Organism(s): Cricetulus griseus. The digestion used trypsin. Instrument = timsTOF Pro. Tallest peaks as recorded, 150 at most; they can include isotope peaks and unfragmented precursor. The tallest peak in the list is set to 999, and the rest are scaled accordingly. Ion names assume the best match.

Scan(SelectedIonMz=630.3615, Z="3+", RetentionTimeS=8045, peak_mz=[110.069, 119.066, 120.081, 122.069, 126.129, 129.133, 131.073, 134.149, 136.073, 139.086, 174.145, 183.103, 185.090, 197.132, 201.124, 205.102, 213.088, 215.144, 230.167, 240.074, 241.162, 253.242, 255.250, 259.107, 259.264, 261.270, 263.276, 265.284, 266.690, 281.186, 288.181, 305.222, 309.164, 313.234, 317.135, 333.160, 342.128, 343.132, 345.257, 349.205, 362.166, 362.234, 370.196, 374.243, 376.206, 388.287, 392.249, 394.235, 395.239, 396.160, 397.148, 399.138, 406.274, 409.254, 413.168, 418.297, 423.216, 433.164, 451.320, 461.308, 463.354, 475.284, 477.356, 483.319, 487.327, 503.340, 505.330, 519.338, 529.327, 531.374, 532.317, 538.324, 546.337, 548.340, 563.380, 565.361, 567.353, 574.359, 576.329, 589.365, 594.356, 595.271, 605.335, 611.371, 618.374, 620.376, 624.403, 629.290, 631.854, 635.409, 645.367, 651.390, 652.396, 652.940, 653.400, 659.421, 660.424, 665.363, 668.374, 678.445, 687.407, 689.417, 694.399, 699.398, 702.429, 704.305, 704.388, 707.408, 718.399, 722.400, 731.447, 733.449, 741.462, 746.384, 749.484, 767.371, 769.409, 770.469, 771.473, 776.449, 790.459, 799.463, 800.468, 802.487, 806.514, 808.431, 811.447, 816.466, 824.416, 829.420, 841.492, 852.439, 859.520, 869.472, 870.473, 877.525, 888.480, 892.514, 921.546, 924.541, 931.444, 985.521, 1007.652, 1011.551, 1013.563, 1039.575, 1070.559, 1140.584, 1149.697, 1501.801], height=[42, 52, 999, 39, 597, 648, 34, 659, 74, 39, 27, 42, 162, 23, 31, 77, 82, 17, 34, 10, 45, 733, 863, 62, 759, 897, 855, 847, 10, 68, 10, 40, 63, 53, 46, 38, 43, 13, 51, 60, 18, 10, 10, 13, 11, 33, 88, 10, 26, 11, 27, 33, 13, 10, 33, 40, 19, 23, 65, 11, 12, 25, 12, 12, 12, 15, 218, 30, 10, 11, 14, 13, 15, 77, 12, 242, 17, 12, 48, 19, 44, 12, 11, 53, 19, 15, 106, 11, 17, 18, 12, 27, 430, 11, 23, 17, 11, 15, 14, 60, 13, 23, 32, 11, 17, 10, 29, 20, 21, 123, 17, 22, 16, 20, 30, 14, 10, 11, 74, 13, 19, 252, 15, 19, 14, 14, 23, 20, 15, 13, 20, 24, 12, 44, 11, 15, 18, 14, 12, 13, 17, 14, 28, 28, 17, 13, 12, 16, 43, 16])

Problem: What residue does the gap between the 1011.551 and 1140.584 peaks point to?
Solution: Observed difference: 129.033. Matching residue: glutamate (E). Residue mass: 129.043.

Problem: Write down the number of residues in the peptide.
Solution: Peptide length = 11 residues.

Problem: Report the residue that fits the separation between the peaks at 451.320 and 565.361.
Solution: The spacing comes out at 114.041. That corresponds to asparagine (N), residue mass 114.043.

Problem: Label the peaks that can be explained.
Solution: 451.320 y1 +K[+304.2071], 565.361 y2 +N, 678.445 y3 +I, 749.484 y4 +A, 392.249 b1 +[+304.2071]-S, 505.330 b2 +L, 652.396 b3 +F, 799.463 b4 +F, 1011.551 b6 +PD, 1140.584 b7 +E, 548.340 y2-NH3, 487.327 b2-H2O, 624.403 a3, 771.473 a4, 342.128 internal-PDE, 413.168 internal-PDEA, 120.081 immonium F, 126.129 reporter ion, 129.133 reporter ion, 134.149 reporter ion, 343.132 internal-PDE iso1, 653.400 b3 iso1, 800.468 b4 iso1

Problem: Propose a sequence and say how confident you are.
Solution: [+304.2071]-SLFFPDEAINK[+304.2071]
Confidence in the match: confident

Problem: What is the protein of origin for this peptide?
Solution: Glutamate--cysteine ligase (Gclc, A0A9J7FTX9), residues 258 to 268 (shared; other genes: 3).

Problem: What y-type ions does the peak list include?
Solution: y1, y2, y3 and y4.

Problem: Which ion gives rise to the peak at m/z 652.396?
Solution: The ion b3 accounts for m/z 652.396: the first 3 residues (SLF), charge 1+.